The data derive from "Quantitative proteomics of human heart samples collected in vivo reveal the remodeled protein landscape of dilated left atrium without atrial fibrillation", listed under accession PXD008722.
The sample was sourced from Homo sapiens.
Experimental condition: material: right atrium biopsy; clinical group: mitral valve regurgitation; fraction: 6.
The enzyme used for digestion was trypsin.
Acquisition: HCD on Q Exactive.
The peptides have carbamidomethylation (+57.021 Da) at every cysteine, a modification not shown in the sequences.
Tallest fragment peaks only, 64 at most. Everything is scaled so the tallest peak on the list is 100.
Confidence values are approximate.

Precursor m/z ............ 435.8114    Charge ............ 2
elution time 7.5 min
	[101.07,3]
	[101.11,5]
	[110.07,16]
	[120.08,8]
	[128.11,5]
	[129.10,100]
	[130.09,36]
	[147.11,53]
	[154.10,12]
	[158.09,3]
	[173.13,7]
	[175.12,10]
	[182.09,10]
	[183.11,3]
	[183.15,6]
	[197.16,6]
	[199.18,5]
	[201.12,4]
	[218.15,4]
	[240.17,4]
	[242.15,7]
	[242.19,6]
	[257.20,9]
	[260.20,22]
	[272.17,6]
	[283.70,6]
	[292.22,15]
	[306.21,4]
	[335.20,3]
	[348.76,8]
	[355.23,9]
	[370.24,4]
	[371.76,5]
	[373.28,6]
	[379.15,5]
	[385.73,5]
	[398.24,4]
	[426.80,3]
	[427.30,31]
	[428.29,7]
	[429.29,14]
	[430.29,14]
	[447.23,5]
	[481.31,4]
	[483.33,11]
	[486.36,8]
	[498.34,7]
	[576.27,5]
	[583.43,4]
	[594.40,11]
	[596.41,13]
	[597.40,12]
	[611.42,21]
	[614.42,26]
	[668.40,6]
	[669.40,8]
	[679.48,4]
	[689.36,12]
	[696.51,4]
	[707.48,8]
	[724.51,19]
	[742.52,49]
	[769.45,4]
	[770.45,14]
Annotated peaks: y1+ +K (147.11), y2+ +L (260.20), y3+ +I (373.28), y4+ +L (486.36), y5+ +Q (614.42), y6+ +K (742.52), y6++ (371.76), b2+ +KK (257.20), b4+ +QL (498.34), b5+ +I (611.42), b5++ (306.21), b6+ +L (724.51), y1-H2O+ (129.10), y1-NH3+ (130.09), y2-H2O+ (242.19), y5-NH3+ (597.40), b2-NH3+ (240.17), b4-NH3+ (481.31), b5-NH3+ (594.40), b6-NH3+ (707.48), a1+ (101.11), a5+ (583.43), a6+ (696.51), precursor-H2O++ (426.80), precursor-NH3++ (427.30), QL internal (242.15), QLI internal (355.23), KQL internal (370.24), KQLI internal (483.33), Imm-Q (101.07)
Putative IDs: {"KKQLILK": "99%"}
Molecular formula: C41H79N11O9
Explained intensity: 66%
Cleavages seen: 6 of 6
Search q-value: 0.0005
Observed mass: 869.608 Da